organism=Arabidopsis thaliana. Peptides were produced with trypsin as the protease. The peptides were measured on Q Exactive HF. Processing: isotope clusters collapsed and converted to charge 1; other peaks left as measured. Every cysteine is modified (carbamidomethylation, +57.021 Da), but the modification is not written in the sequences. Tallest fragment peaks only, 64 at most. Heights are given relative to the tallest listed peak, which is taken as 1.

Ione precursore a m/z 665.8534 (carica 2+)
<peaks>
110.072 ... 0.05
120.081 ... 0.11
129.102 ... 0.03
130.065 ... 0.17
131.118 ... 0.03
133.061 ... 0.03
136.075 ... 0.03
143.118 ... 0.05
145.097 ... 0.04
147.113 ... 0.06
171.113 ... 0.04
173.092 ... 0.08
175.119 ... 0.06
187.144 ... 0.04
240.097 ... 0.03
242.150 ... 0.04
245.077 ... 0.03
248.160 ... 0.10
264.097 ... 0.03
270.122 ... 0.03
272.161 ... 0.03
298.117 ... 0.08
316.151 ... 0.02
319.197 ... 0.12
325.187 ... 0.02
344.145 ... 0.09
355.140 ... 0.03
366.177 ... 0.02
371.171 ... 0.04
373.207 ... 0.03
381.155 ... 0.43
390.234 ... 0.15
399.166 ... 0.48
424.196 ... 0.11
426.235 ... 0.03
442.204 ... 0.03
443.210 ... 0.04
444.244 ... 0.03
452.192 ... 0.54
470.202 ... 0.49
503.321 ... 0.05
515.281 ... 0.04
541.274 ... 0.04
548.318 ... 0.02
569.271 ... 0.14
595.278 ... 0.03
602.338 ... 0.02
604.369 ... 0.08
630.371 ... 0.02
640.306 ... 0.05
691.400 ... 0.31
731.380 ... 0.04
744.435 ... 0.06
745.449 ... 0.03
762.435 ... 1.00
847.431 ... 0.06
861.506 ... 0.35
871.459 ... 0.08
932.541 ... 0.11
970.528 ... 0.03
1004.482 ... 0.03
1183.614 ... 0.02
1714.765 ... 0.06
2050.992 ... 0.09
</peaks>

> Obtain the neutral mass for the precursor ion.
Result 1329.692 Da; calc: (m/z − 1.00728) × 2.

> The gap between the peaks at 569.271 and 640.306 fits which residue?
It works out to 71.035, which fits alanine (A) (residue mass 71.037).

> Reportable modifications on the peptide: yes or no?
Yes, this peptide has cyclisation to pyroglutamate on the N-terminus.

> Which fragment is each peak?
129.102 y1-H2O
143.118 int(AV-CO)
145.097 int(TA-CO)
147.113 y1
171.113 int(AV)
173.092 int(TA)
242.150 int(AVA)
248.160 y2
270.122 a2
272.161 int(TAV)
298.117 b2
319.197 y3
371.171 a3
373.207 y4-NH3
381.155 b3-H2O
390.234 y4
399.166 b3
452.192 b4-H2O
470.202 b4
503.321 y5
541.274 a5
569.271 b5
604.369 y6
640.306 b6
691.400 y7
762.435 y8
861.506 y9
932.541 y10

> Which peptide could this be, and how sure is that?
- (pyro)-QWTAVASTIAATK (0.99)

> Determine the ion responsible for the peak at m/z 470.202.
The annotation at m/z 470.202 is b4, which stands for the first 4 residues (QWTA), charge 1+.